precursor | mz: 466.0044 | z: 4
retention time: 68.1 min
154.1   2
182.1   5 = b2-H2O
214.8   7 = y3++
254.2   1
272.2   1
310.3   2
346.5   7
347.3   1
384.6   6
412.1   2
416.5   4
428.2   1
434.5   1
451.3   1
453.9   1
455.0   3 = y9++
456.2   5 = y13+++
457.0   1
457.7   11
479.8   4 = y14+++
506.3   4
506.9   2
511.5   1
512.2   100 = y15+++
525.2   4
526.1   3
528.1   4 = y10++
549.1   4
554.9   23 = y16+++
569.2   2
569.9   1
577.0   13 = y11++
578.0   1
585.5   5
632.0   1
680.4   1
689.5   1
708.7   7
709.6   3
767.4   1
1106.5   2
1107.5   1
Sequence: QAKPAGRPFGGPPGDRPR (firm)
Molecular formula: C81H129N29O22; Explained intensity: 65%; Backbone bonds with an ion: 8 of 17; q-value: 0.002; Measured neutral mass: 1859.988 Da; Residues the ladder does not order: Q1-A2, G6-R7, G10-D15, R16-R18

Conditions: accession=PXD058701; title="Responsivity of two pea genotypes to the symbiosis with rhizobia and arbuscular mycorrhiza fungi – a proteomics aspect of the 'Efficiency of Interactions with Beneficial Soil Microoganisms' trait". Taxon: Lathyrus oleraceus. The study compares root proteome responses of a highly symbiotically responsive pea genotype (k-8274) and a low-responsive genotype (k-3358) grown in non-sterile soil. Plants were left uninoculated, given mineral nitrogen, inoculated with rhizobia, or co-inoculated with rhizobia and arbuscular mycorrhizal fungi, and roots were harvested after four weeks. This deposit holds only a subset of runs (control and rhizobia plus AMF). Experimental condition: strain: k-8274 (cv. Vendevil, highly responsive); material: root; treatment: Rhizobium leguminosarum bv. viciae RCAM 1026 + arbuscular mycorrhizal fungi; time: 4 weeks growth; medium: non-sterile soil. Peptides were generated by digestion with trypsin. Note that the data were acquired on LTQ Orbitrap with CID fragmentation. Fragment m/z values are accurate only to about 0.5.